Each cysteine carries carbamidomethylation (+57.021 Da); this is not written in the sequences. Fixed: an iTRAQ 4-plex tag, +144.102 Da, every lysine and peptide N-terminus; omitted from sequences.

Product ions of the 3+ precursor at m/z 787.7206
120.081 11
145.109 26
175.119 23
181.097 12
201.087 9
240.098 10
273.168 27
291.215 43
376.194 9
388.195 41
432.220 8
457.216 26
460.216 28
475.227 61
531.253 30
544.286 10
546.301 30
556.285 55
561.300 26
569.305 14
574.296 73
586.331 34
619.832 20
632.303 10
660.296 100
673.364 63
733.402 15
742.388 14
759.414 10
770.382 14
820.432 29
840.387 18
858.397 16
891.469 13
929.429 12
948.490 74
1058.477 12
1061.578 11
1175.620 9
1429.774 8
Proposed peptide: EGEAEPTAEQNLGASFPLGGSR - 99%
Formula: C97[13C]3H157N28[15N]O37 | Theoretical neutral mass: 2360.1366 Da | Error: +1.4 ppm | Share of listed intensity explained: 49% | From protein: Spermatogenesis associated 31 subfamily D, member 1D (Spata31d1d, E9Q5W2) | Protein positions: 352-373 | Observed mass: 2360.140 Da | Stretches of unproven order: E1-E3, P6-T7, P17-L18, G19-S21
Peak annotations:
- 175.119: y1
- 376.194: y4
- 586.331: y6
- 733.402: y7
- 820.432: y8
- 891.469: y9
- 948.490: y10
- 1061.578: y11
- 1175.620: y12
- 460.216: b3
- 531.253: b4
- 660.296: b5
- 858.397: b7
- 929.429: b8
- 1058.477: b9
- 569.305: y6-17
- 840.387: b7-18
- 432.220: a3
- 632.303: a5
- 201.087: internal-EA
- 120.081: imm(F)
- 145.109: tag ion

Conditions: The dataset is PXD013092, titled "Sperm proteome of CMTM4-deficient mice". The sample derives from Mus musculus. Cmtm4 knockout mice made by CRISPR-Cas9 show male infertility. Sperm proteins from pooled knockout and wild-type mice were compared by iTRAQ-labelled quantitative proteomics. The sample was digested using trypsin. Mass spectrometer: Q Exactive.